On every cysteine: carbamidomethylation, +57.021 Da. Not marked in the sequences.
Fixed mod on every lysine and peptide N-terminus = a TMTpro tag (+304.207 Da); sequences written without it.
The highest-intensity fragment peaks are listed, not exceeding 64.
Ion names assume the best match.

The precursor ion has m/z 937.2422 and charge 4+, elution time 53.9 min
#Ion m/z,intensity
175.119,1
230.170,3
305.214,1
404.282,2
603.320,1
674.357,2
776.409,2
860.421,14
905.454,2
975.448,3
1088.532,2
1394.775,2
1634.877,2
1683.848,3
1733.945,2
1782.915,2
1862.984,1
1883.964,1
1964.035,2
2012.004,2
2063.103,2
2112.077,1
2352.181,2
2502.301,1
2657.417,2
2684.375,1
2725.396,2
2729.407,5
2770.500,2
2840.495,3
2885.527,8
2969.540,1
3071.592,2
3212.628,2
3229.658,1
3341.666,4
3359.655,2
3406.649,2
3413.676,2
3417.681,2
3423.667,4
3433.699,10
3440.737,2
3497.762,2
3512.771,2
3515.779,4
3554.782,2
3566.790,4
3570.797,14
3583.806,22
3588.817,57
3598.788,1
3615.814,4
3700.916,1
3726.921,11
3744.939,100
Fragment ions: 175.119 [y1 +R], 603.320 [y5], 674.357 [y6 +A], 860.421 [y8 +GE], 975.448 [y9 +D], 1088.532 [y10 +L], 1634.877 [y12 +NK], 1733.945 [y13 +V], 1862.984 [y14 +E], 1964.035 [y15 +T], 2063.103 [y16 +V], 2352.181 [y18 +CE], 404.282 [b1 +V], 776.409 [b4 +ENE], 905.454 [b5 +E], 1394.775 [b7 +GK], 1683.848 [b9 +CE], 1782.915 [b10 +V], 1883.964 [b11 +T], 2112.077 [b13 +EV], 3212.628 [b21-H2O], 3440.737 [b23-NH3], 3554.782 [b24-NH3], 305.214 [tag ion]
Peptide call: VENEEGKCEVTEVNKLDGEASINNR 0.99
Modified residues: only the fixed ones; Calculated monoisotopic mass: 3744.9410 Da; Precursor mass error: -0.4 ppm; Intensity explained: 17%; Bonds covered: 15 of 24; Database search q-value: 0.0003; Residues whose order the peaks leave open: E2-E4, G6-K7, C8-E9, N14-K15, G18-E19, S21-N24

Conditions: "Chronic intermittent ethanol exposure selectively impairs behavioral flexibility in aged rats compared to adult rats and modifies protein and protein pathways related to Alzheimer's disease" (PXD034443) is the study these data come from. Sample origin: Rattus norvegicus. Recorded for this sample: material: hippocampus; time: young adult (8 weeks old at start); tmt mix: ethanol gavage and water gavage rats; fraction: 15. Proteins were proteolysed with trypsin. Which instrument? Q Exactive HF.